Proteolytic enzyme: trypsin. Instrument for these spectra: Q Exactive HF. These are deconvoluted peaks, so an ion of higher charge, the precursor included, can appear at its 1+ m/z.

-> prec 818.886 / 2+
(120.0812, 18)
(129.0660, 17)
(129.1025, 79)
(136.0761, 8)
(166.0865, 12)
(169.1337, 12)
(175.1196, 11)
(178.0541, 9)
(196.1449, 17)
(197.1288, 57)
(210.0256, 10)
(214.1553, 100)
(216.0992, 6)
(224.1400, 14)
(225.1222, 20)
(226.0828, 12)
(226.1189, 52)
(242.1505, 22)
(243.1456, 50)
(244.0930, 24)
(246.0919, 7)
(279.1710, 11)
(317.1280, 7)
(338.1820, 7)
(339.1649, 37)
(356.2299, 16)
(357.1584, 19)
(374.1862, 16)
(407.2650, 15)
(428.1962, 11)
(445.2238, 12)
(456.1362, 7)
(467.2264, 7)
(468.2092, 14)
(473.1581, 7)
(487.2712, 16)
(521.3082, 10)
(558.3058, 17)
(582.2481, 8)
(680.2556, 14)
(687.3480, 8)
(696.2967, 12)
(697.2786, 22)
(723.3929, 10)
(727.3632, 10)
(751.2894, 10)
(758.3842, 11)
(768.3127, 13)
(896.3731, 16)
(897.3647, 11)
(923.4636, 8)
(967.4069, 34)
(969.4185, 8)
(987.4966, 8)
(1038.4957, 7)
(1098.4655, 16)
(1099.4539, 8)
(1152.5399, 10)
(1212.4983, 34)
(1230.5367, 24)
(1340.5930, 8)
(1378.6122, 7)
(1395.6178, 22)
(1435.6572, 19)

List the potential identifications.
QINENDAEAMNKIF (0.99)

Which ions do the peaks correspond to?
  120.0812 immonium F
  166.0865 y1
  214.1553 a2
  216.0992 int NE-CO
  224.1400 b2-H2O
  225.1222 b2-NH3
  226.0828 int NE-H2O
  242.1505 b2
  243.1456 int NK
  244.0930 int NE
  246.0919 int MN
  279.1710 y2
  317.1280 int AMN
  338.1820 b3-H2O
  339.1649 b3-NH3
  356.2299 int NKI
  374.1862 int MNK
  407.2650 y3
  445.2238 int AMNK
  467.2264 b4-H2O
  468.2092 b4-NH3
  487.2712 int MNKI
  521.3082 y4
  582.2481 b5-NH3
  696.2967 b6-H2O
  697.2786 b6-NH3
  723.3929 y6
  768.3127 b7-NH3
  896.3731 b8-H2O
  897.3647 b8-NH3
  923.4636 y8
  967.4069 b9-H2O
  1038.4957 y9
  1098.4655 b10-H2O
  1152.5399 y10
  1212.4983 b11-H2O
  1340.5930 b12-H2O
  1378.6122 y12-NH3
  1395.6178 y12

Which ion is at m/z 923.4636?
Ion: y8. m/z: 923.4636. Corresponds to the last 8 residues (AEAMNKIF), charge 1+.

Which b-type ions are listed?
b2.

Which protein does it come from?
Elongation factor 3A (YEF3, P16521, Saccharomyces cerevisiae), residues 775 to 788; number of other genes with the same peptide: 1.

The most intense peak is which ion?
Peak at m/z 214.1553, assigned a2: the first 2 residues (QI), charge 1+, minus CO.